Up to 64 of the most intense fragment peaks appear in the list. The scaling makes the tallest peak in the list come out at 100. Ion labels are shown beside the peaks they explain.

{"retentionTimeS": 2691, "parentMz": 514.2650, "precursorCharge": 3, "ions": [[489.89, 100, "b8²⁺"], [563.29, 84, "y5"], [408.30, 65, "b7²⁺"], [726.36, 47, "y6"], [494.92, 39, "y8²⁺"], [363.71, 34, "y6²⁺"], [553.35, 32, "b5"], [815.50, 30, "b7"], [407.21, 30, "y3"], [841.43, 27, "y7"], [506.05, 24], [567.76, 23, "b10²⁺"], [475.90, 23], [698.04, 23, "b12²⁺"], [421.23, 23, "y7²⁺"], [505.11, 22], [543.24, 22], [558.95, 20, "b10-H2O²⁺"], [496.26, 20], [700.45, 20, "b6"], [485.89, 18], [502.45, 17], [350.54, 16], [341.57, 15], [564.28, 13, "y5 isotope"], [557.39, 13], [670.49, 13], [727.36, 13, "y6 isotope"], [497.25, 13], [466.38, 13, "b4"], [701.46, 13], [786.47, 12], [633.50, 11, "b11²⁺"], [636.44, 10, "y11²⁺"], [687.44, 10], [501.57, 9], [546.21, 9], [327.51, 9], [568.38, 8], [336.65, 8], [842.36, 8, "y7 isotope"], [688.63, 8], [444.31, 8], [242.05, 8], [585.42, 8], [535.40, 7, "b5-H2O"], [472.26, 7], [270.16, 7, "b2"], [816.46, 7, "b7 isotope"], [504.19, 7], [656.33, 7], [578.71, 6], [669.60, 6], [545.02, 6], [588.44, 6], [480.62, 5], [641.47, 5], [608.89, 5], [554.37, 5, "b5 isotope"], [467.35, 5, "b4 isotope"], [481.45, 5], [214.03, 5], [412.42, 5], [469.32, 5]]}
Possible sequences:
- IRPVSFDYGVMEK [near certain, 99%]
Mods: none
Monoisotopic mass: 1539.7755 Da
Intensity explained: 63%
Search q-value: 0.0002
Residues the ladder does not order: I1-R2, P3-V4, G9-V10

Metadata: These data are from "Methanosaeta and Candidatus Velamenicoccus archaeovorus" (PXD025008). Sample conditions: run type: fraction series; organism: Methanosaeta and Candidatus Velamenicoccus archaeovorus (enrichment culture); material: cells; medium: methanogenic medium with limonene as carbon source; extract: 10 000 S pellet (10kS cells); fraction: gel slice 02. The digesting enzyme was trypsin. Spectra were acquired by CID fragmentation; the instrument was LTQ Orbitrap Velos. Fragment masses are of low resolution, good to about 0.5 m/z.